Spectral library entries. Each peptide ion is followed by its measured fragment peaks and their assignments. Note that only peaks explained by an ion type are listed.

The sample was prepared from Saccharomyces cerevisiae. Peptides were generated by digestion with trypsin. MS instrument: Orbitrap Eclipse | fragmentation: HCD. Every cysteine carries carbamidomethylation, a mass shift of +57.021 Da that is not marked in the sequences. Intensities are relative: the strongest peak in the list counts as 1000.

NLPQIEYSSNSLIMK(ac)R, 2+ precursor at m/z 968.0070
157.109 = 85 y(1)-H2O | 175.120 = 634 y(1) | 200.140 = 185 a(2) |
211.108 = 99 b(2)-NH3 | 228.135 = 115 b(2) | 339.204 = 344 internal LPQ |
468.246 = 296 internal PQIE | 476.266 = 202 y(3) | 589.348 = 201 y(4) |
854.442 = 134 y(14)(2+) | 903.510 = 184 y(7) | 990.544 = 267 y(8) |
1077.574 = 527 y(9) | 1240.638 = 700 y(10) | 1369.679 = 1000 y(11) |
1482.768 = 715 y(12) | 1610.813 = 179 y(13) | 1707.870 = 455 y(14)
Match confidence: 99%

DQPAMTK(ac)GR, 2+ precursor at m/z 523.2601
126.092 = 46 imm(K(ac)-NH3) | 141.103 = 91 internal PA-CO | 169.098 = 121 internal PA |
175.120 = 34 y(1) | 216.099 = 27 a(2) | 226.083 = 52 b(2)-H2O |
227.067 = 110 b(2)-NH3 | 232.141 = 36 y(2) | 244.093 = 211 b(2) |
272.161 = 11 internal TK(ac) | 300.139 = 19 internal PAM | 341.147 = 11 b(3) |
392.712 = 18 y(7)-H2O(2+) | 401.717 = 376 y(7)(2+) | 402.247 = 46 y(3) |
412.184 = 13 b(4) | 456.742 = 13 y(8)-H2O(2+) | 503.295 = 187 y(4) |
634.335 = 355 y(5) | 705.372 = 344 y(6) | 784.411 = 18 y(7)-H2O |
785.401 = 36 y(7)-NH3 | 802.425 = 1000 y(7)
Match confidence: 99%

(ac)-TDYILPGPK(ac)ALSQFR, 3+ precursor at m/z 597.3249
155.082 = 27 internal PG | 173.129 = 37 internal LS-CO | 175.119 = 81 y(1) |
183.150 = 49 internal LP-CO | 199.181 = 52 internal IL-CO | 201.124 = 23 internal LS |
211.144 = 25 internal LP | 227.177 = 26 internal IL | 240.171 = 23 internal PK(ac)-CO |
241.082 = 129 b(2)-H2O | 249.160 = 56 internal YI-CO | 251.103 = 159 internal DY-CO |
268.166 = 85 internal PK(ac) | 277.155 = 43 internal YI | 279.099 = 115 internal DY |
305.161 = 23 y(2)-NH3 | 322.190 = 35 y(2) | 325.188 = 41 internal GPK(ac) |
339.203 = 27 internal PK(ac)A | 392.183 = 60 internal DYI | 394.161 = 99 a(3) |
396.225 = 21 internal GPK(ac)A | 422.157 = 180 b(3) | 422.241 = 82 internal PGPK(ac) |
450.247 = 53 y(3) | 493.278 = 40 internal PGPK(ac)A | 494.783 = 310 y(8)(2+) |
523.294 = 89 y(9)(2+) | 535.242 = 55 b(4) | 537.279 = 156 y(4) |
571.820 = 1000 y(10)(2+) | 606.359 = 32 internal PGPK(ac)AL | 628.363 = 164 y(11)(2+) |
650.363 = 141 y(5) | 721.400 = 267 y(6) | 891.506 = 72 y(7) |
988.556 = 65 y(8) | 1045.578 = 160 y(9) | 1142.633 = 249 y(10)
Match confidence: 99%

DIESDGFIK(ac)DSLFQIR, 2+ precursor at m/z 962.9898
175.119 = 412 y(1) | 201.124 = 664 a(2) | 229.119 = 226 b(2) |
288.204 = 104 y(2) | 320.125 = 56 internal DGF | 358.162 = 148 b(3) |
389.221 = 48 internal LFQ | 407.159 = 79 internal SDGF | 416.263 = 181 y(3) |
445.193 = 56 b(4) | 563.332 = 273 y(4) | 617.244 = 52 b(6) |
676.416 = 75 y(5) | 736.313 = 59 a(7) | 746.303 = 52 b(7)-H2O |
763.446 = 474 y(6) | 764.307 = 77 b(7) | 775.402 = 98 y(13)-H2O(2+) |
861.452 = 68 y(7)-NH3 | 878.473 = 557 y(7) | 1048.579 = 1000 y(8) |
1161.663 = 734 y(9) | 1308.733 = 179 y(10) | 1365.755 = 334 y(11) |
1480.780 = 233 y(12) | 1567.817 = 300 y(13) | 1679.833 = 62 y(14)-NH3 |
1696.849 = 67 y(14)
Match confidence: 99%

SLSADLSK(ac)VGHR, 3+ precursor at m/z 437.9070
126.091 = 709 imm(K(ac)-NH3) | 143.118 = 107 imm(K(ac)) | 158.093 = 147 y(1)-NH3 |
173.129 = 913 a(2) | 175.119 = 1000 y(1) | 183.113 = 253 b(2)-H2O |
201.124 = 560 b(2) | 369.202 = 240 y(3) | 419.750 = 78 y(7)(2+) |
468.268 = 226 y(4) | 587.306 = 476 b(6) | 638.374 = 197 y(5) |
725.405 = 411 y(6) | 838.491 = 138 y(7) | 953.517 = 180 y(8)
Match confidence: 99%

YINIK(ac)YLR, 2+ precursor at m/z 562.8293
126.092 = 354 imm(K(ac)-NH3) | 136.076 = 553 imm(Y) | 143.118 = 41 imm(K(ac)) |
158.093 = 27 y(1)-NH3 | 175.120 = 182 y(1) | 200.140 = 77 internal IN-CO |
228.135 = 40 internal IN | 249.160 = 603 a(2) | 256.203 = 32 internal IK(ac)-CO |
277.156 = 119 b(2) | 284.198 = 51 internal IK(ac) | 288.204 = 45 y(2) |
334.176 = 16 internal K(ac)Y | 341.220 = 22 internal INI | 367.733 = 23 y(5)(2+) |
374.173 = 19 b(3)-NH3 | 391.199 = 93 b(3) | 398.241 = 45 internal NIK(ac) |
451.268 = 92 y(3) | 604.347 = 25 y(4)-NH3 | 621.374 = 283 y(4) |
734.458 = 180 y(5) | 831.473 = 45 y(6)-NH3 | 848.500 = 1000 y(6) |
961.584 = 94 y(7)
Match confidence: 99%